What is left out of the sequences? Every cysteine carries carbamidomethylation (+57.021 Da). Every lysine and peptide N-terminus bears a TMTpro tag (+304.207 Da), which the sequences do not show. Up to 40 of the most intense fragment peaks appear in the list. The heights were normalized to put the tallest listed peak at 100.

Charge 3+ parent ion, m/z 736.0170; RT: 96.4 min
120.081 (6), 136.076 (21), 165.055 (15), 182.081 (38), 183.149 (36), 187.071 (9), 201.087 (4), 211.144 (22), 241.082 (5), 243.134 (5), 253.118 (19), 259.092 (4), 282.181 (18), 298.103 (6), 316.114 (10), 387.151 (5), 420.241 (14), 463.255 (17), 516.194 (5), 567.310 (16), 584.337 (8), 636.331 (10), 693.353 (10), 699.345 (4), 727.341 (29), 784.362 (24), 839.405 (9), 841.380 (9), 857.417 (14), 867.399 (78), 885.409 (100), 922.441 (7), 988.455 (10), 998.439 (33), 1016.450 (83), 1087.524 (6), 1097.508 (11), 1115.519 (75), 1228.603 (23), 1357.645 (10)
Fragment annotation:
* 120.08 = Imm-F
* 136.08 = Imm-Y
* 182.08 = y1
* 183.15 = int. PI-CO
* 187.07 = int. EG
* 201.09 = int. EA
* 211.14 = int. PI
* 241.08 = int. EE-H2O
* 243.13 = int. IE
* 253.12 = y2
* 259.09 = int. EE
* 282.18 = int. API
* 298.10 = int. EGE-H2O
* 316.11 = int. EGE
* 387.15 = int. GEEA
* 420.24 = b1
* 463.26 = y4
* 567.31 = b2
* 699.35 = a3
* 727.34 = b3
* 784.36 = b4
* 857.42 = a5
* 867.40 = b5-H2O
* 885.41 = b5
* 988.46 = a6
* 998.44 = b6-H2O
* 1016.45 = b6
* 1087.52 = a7
* 1097.51 = b7-H2O
* 1115.52 = b7
* 1228.60 = b8
* 1357.65 = b9
Potential peptides:
1. DFCGTMVIEGEEAPIAY, probability 99%
Formula: C91[13C]7H149N19[15N]2O32S2 | Mass error: -0.1 ppm | Share of listed intensity explained: 91% | Backbone bonds with an ion: 12 of 16 | Protein match: Amine oxidase [flavin-containing] B (Maob, P19643) | Location: 310-326 | Protein's organism: Rattus norvegicus | Specificity: one end was not made by the enzyme

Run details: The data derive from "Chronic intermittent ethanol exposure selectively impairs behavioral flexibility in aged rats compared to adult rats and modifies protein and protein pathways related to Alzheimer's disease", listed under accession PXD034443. Sample from Rattus norvegicus. Sample details: material: hippocampus; time: aged (70 weeks old at start); tmt mix: ethanol gavage and water gavage rats; fraction: 13. The digestion used trypsin. Instrument for these spectra: Q Exactive HF.